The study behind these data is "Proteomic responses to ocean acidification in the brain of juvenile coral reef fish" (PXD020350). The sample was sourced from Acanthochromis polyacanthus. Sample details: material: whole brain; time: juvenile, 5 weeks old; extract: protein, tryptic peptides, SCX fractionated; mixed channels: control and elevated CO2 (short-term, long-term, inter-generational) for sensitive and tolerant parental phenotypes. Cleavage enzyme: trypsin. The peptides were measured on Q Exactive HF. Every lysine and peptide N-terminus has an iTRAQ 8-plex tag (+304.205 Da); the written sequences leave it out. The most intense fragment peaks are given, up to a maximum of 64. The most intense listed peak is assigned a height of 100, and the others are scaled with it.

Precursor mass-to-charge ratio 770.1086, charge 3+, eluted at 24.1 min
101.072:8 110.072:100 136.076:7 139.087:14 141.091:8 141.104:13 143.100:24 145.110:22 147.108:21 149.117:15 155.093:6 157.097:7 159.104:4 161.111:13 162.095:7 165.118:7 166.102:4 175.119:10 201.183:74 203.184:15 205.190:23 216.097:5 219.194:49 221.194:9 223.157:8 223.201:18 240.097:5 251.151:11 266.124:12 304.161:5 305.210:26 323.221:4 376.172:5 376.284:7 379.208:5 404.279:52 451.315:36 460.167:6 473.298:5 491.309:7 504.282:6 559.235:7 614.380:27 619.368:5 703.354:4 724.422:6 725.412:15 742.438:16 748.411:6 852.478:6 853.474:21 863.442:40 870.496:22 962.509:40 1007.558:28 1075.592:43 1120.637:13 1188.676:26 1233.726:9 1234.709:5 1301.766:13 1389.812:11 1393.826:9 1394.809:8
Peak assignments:
451.315,y1
614.380,y2
742.438,y3
870.496,y4
1007.558,y5
504.282,y5²⁺
1120.637,y6
1233.726,y7
404.279,b1
491.309,b2
619.368,b3
748.411,b4
863.442,b5
962.509,b6
1075.592,b7
1188.676,b8
1301.766,b9
725.412,y3-NH3
853.474,y4-NH3
473.298,b2-H2O
376.284,a1
216.097,int. SQ
223.157,int. LH-CO
251.151,int. LH
266.124,int. HQ
379.208,int. LHQ
460.167,int. SQED
101.072,imm. Q
110.072,imm. H
136.076,imm. Y
305.210,whole tag
Best match: VSQEDVLILHQQYK
P(correct): 99%
Monoisotopic mass: 2307.3048 Da | Precursor mass error: -0.4 ppm | Matched intensity: 59% | Backbone bonds with an ion: 13 of 13 | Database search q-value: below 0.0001 | Source protein: Proteasome subunit beta (A0A3Q1GFC5) | Species: Acanthochromis polyacanthus | Order not shown by the fragments: none